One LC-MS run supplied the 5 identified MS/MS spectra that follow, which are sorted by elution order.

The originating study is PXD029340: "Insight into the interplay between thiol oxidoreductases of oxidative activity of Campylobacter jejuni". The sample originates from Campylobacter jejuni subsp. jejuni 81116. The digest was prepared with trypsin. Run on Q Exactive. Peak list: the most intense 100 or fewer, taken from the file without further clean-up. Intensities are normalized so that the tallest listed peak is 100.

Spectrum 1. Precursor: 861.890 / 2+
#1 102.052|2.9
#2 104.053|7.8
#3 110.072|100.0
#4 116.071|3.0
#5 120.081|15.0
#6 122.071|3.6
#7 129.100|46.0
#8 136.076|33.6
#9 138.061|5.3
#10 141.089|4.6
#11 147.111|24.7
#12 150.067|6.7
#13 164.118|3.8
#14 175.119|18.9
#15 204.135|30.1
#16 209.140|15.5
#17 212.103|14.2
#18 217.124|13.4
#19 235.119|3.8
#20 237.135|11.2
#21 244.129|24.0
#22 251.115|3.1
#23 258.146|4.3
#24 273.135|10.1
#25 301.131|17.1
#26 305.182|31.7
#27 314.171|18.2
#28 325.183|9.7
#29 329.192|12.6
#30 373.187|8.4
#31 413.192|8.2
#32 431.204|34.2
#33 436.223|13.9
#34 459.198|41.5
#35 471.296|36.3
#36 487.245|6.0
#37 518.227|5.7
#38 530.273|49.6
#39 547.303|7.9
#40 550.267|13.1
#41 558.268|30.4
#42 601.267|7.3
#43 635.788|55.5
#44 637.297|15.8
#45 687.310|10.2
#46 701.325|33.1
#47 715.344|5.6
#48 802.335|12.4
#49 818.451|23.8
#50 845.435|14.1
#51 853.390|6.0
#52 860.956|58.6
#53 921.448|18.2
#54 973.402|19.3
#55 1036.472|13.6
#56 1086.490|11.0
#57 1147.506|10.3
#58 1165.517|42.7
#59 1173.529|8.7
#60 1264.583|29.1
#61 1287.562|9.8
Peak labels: 147.111 -> y1, 204.135 -> y2, 305.182 -> y3, 436.223 -> y4, 550.267 -> y5, 637.297 -> y6, 921.448 -> y9, 1036.472 -> y10, 1165.517 -> y11, 1264.583 -> y12, 701.325 -> y13++, 459.198 -> b4, 558.268 -> b5, 687.310 -> b6, 802.335 -> b7, 973.402 -> b9, 1086.490 -> b10, 1173.529 -> b11, 1287.562 -> b12, 1147.506 -> y11-H2O, 431.204 -> a4, 530.273 -> a5, 209.140 -> HV-CO internal, 237.135 -> HV internal, 273.135 -> YH-CO internal, 301.131 -> YH internal, 104.053 -> M immonium, 110.072 -> H immonium, 136.076 -> Y immonium
Top hit: GTYHVEDGNLSNMTGK, confident
Chemical formula: C71H111N21O27S; Matched intensity: 60%; Bond coverage: 12 of 15; Measured neutral mass: 1721.765 Da

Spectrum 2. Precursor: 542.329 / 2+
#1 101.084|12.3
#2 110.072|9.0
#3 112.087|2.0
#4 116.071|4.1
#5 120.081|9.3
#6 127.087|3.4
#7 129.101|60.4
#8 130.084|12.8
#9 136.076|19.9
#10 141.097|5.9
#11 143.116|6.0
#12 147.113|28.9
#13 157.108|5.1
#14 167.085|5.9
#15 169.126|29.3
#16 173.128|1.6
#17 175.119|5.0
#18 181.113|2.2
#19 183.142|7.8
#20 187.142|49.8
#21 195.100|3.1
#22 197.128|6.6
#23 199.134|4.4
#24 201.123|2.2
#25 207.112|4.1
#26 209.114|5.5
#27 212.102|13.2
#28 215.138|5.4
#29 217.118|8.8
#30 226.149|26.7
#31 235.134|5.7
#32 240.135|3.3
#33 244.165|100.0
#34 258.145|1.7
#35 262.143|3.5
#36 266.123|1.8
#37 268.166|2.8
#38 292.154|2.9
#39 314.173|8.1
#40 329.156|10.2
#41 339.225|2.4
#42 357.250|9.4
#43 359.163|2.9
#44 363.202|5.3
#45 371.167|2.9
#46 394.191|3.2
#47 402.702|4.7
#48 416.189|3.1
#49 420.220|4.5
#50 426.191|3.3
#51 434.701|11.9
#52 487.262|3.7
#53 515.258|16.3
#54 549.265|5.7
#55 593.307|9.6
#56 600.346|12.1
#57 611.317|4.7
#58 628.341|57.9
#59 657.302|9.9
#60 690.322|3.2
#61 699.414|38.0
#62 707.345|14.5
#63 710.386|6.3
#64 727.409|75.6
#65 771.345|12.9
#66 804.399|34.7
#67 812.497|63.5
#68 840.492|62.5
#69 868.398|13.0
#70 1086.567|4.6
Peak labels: 147.113 -> y1, 244.165 -> y2, 357.250 -> y3, 329.156 -> b3, 416.189 -> b4, 515.258 -> b5, 628.341 -> b6, 727.409 -> b7, 840.492 -> b8, 129.101 -> y1-H2O, 130.084 -> y1-NH3, 611.317 -> b6-NH3, 710.386 -> b7-NH3, 487.262 -> a5, 600.346 -> a6, 699.414 -> a7, 812.497 -> a8, 112.087 -> R-NH3 immonium
Top hit: RGDSVLVLPK, confident
Chemical formula: C48H86N14O14; Matched intensity: 57%; Bond coverage: 7 of 9; Measured neutral mass: 1082.643 Da

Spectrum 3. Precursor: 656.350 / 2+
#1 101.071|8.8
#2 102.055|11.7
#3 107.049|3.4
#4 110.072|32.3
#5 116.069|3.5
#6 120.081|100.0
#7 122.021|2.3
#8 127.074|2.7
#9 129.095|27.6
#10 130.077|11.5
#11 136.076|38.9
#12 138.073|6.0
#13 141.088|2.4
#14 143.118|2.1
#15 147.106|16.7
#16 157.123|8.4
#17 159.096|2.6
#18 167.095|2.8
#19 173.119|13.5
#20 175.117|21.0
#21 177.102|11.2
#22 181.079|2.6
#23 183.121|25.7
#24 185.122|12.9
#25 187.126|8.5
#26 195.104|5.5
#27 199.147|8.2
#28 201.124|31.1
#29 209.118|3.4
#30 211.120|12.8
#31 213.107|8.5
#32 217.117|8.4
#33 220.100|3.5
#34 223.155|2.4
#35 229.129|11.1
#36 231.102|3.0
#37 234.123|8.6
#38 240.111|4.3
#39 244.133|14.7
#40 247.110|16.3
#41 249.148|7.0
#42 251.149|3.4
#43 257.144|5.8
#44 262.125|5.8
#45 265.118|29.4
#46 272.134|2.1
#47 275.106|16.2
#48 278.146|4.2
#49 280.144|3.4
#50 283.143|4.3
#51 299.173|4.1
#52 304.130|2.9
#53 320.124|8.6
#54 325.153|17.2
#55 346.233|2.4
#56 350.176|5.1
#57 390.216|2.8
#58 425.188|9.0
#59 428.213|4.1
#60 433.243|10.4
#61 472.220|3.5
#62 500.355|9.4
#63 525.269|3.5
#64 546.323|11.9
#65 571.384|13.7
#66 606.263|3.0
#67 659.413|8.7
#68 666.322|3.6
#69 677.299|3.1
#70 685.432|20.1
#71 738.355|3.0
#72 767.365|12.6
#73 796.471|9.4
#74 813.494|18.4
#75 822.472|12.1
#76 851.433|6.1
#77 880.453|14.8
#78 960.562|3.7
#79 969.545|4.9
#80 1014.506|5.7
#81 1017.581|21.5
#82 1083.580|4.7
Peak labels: 433.243 -> y4, 546.323 -> y5, 659.413 -> y6, 822.472 -> y7, 969.545 -> y8, 1083.580 -> y9, 325.153 -> b3-H2O, 472.220 -> b4-H2O, 102.055 -> a1, 201.124 -> a2, 299.173 -> INA internal, 120.081 -> F immonium, 136.076 -> Y immonium
Top hit: EVNFYIINATK, confident
Chemical formula: C61H94N14O18; Matched intensity: 30%; Bond coverage: 6 of 10; Measured neutral mass: 1310.685 Da

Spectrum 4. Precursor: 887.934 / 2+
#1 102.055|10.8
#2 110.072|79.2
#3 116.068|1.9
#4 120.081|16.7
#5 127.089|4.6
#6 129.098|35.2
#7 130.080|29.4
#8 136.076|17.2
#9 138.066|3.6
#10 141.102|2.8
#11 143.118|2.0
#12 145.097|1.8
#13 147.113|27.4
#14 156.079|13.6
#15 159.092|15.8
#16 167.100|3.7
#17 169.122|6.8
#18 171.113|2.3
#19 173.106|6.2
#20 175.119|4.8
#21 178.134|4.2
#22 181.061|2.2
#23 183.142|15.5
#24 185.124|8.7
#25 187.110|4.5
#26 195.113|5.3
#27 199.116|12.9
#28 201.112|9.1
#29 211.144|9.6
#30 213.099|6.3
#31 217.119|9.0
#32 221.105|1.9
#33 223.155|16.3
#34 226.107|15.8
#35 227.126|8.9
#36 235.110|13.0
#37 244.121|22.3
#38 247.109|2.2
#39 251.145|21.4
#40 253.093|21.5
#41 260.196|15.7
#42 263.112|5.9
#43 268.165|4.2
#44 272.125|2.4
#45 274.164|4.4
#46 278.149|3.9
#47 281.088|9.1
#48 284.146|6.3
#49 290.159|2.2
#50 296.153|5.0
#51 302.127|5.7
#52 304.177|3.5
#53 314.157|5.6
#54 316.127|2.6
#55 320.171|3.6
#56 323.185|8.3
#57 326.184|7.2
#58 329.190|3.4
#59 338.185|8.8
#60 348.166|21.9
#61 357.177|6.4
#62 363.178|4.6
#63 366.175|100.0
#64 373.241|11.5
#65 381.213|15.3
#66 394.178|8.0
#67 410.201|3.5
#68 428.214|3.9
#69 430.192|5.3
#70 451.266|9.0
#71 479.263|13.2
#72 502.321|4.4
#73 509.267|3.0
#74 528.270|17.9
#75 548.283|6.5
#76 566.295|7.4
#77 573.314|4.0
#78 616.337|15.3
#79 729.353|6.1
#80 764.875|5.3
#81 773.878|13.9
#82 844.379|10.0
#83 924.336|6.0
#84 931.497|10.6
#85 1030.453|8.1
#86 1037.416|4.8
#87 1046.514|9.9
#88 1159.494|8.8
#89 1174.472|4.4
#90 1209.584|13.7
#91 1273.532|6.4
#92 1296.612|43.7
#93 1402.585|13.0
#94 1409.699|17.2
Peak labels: 147.113 -> y1, 260.196 -> y2, 502.321 -> y4, 931.497 -> y7, 1046.514 -> y8, 1209.584 -> y9, 1296.612 -> y10, 1409.699 -> y11, 773.878 -> y12++, 366.175 -> b3, 479.263 -> b4, 566.295 -> b5, 729.353 -> b6, 844.379 -> b7, 1030.453 -> b8, 1159.494 -> b9, 1273.532 -> b10, 1402.585 -> b11, 764.875 -> y12-H2O++, 348.166 -> b3-H2O, 548.283 -> b5-H2O, 338.185 -> a3, 451.266 -> a4, 253.093 -> DH internal, 316.127 -> WE internal, 357.177 -> NEL internal, 102.055 -> E immonium, 110.072 -> H immonium, 136.076 -> Y immonium, 159.092 -> W immonium
Top hit: IDHLSYDWENELLK, confident
Chemical formula: C81H119N19O26; Matched intensity: 51%; Bond coverage: 12 of 13; Measured neutral mass: 1773.853 Da

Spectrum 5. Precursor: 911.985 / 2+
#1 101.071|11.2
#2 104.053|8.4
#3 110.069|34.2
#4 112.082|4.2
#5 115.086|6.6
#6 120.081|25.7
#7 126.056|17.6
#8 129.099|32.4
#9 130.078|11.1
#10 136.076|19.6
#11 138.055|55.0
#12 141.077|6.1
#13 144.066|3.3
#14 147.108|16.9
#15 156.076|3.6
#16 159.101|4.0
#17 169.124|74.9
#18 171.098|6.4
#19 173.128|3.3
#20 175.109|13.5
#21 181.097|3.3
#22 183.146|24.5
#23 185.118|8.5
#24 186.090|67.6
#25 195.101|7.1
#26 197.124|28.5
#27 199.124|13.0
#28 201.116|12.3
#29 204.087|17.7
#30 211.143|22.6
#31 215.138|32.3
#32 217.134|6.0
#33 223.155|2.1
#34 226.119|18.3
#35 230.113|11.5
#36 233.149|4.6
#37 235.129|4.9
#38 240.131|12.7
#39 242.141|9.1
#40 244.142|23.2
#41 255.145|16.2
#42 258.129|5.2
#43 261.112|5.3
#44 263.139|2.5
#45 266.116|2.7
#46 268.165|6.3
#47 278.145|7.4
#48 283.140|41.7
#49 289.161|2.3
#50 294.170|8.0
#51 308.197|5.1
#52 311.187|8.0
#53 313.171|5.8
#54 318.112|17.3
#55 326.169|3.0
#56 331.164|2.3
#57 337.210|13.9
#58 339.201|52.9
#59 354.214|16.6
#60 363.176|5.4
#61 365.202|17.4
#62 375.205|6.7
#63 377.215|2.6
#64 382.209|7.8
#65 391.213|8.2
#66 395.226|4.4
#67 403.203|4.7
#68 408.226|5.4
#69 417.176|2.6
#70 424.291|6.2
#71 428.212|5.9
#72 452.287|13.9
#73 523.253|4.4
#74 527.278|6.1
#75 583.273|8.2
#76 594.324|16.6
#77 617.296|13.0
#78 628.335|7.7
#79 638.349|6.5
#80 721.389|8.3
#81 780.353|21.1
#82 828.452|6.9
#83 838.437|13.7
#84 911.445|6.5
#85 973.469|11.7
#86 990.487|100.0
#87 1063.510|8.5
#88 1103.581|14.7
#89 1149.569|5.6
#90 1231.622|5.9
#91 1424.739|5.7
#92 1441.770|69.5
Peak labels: 408.226 -> y3, 523.253 -> y4, 780.353 -> y7, 990.487 -> y9, 1103.581 -> y10, 1231.622 -> y11, 1441.770 -> y13, 721.389 -> y13++, 186.090 -> b2, 283.140 -> b3, 382.209 -> b4, 973.469 -> y9-NH3, 1424.739 -> y13-NH3, 266.116 -> b3-NH3, 255.145 -> a3, 354.214 -> a4, 268.165 -> PIG internal, 339.201 -> PLQ internal, 452.287 -> PLQI internal, 583.273 -> PIGAED internal, 101.071 -> Q immonium, 120.081 -> F immonium
Top hit: ANPVPLQIPIGAEDNFK, confident
Chemical formula: C83H131N21O25; Matched intensity: 39%; Bond coverage: 9 of 16; Protein: Elongation factor G (fusA, A8FKR7); Protein's organism: Campylobacter jejuni; Measured neutral mass: 1821.955 Da